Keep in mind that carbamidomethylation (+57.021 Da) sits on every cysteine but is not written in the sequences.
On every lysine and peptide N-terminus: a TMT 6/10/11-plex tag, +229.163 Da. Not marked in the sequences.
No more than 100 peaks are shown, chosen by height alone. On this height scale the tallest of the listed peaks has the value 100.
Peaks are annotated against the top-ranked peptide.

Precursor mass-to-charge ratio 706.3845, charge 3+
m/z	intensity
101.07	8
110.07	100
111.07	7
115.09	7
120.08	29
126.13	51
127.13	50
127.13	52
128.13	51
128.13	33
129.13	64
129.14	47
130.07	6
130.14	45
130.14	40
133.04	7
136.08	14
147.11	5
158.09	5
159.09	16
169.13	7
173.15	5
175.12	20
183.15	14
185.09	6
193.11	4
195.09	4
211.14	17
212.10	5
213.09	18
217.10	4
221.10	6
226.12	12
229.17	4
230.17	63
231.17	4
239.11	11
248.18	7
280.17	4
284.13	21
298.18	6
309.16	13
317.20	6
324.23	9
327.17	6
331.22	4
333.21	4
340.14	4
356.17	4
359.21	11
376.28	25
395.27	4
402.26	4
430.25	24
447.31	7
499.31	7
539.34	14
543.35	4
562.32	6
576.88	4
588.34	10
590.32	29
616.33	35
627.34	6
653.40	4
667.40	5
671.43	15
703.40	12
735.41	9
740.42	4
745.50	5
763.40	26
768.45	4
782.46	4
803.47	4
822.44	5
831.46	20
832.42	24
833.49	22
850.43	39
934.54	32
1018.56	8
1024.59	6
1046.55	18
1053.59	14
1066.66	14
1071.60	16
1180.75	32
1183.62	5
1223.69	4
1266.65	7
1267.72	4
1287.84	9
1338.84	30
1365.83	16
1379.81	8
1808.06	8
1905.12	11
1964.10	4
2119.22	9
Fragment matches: immonium H (110.07); reporter ion (129.13); cleaved tag (230.17); reporter ion (127.13); reporter ion (128.13); reporter ion (126.13); reporter ion (127.13); reporter ion (129.14); reporter ion (130.14); reporter ion (130.14); b5 (850.43); b3 (616.33); reporter ion (128.13); y8 (934.54); immonium F (120.08); b4 (763.40); b5-H2O (832.42); b2 (430.25); y7 (833.49); y1 (175.12); b7 (1046.55); int(PL) (211.14); immonium W (159.09); y9 (1071.60); immonium Y (136.08); int(PL-CO) (183.15); y9-H2O (1053.59); b1 (359.21); int(HT) (239.11); a3 (588.34); a4 (735.41); int(PLL) (324.23); a7 (1018.56); b9-H2O (1266.65); immonium H M+1 (111.07); int(HT-H2O) (221.10); int(SP) (185.09); b8 (1183.62); y1-NH3 (158.09); a5 (822.44); int(PLLA) (395.27); cleaved tag M+1 (231.17); y6-NH3 (653.40); a2 (402.26); a1 (331.22); y11 (1267.72)
First choice: EAWFSPVHTYPLLATR
Assignment confidence: 0.99
Monoisotopic mass: 2116.1309 Da | Bond coverage: 9 of 15 | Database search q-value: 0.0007 | Taxon: Homo sapiens | Neutral mass: 2116.132 Da

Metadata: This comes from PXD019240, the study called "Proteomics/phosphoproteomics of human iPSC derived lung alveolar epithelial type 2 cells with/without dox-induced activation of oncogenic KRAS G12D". Sample: Homo sapiens. The sample: strain: iPSC line with NKX2-1 GFP and SFTPC tdTomato reporters; material: iPSC-derived alveolar epithelial type 2 cells; genotype: doxycycline-inducible KRAS G12D in AAVS1; extract: whole proteome; tmt mix: doxycycline vs vehicle. Cleaved with trypsin. These spectra were measured on Q Exactive HF-X. These are deconvoluted peaks, so an ion of higher charge, the precursor included, can appear at its 1+ m/z.